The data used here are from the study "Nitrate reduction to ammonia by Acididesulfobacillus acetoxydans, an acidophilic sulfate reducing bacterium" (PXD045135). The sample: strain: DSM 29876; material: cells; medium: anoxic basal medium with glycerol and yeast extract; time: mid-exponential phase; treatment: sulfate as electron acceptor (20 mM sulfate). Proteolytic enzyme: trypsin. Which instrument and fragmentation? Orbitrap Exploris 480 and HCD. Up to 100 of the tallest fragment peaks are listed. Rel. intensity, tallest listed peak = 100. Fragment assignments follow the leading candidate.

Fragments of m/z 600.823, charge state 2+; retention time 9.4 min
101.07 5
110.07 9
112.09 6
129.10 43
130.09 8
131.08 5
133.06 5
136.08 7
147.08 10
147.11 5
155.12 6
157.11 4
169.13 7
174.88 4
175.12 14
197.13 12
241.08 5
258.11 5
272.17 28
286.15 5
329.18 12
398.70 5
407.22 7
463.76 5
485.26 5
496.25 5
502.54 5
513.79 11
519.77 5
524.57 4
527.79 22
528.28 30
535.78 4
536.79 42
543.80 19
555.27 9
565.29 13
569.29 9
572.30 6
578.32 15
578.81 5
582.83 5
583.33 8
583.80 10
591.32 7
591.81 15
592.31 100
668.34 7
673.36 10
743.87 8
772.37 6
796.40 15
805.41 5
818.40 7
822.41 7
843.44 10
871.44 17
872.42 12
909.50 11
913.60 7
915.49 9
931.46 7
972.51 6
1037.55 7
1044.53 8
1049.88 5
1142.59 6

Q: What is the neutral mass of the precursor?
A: 1199.631 Da. Working: subtract the proton mass 1.00728 from the m/z, then multiply by 2.

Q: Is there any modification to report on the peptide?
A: None to report.

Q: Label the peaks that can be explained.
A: 101.07 imm Q; 112.09 imm R-NH3; 147.08 y1; 258.11 y2-NH3; 286.15 b2; 398.70 b6-NH3^2; 407.22 b6^2; 463.76 b7^2; 527.79 b8^2; 528.28 b4; 591.81 prec-H2O^2; 592.31 prec-NH3^2; 673.36 y5; 796.40 b6-NH3; 915.49 y7; 1037.55 b8-NH3; 1044.53 y8

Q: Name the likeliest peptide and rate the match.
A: RELERELQQ, high

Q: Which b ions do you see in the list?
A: b2, b4, b6, b7 and b8.

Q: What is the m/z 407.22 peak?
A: The annotation at m/z 407.22 is b6^2, which stands for the first 6 residues (RELERE), charge 2+.

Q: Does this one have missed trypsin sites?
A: The chain stayed uncut after R1 and R5, which makes 2.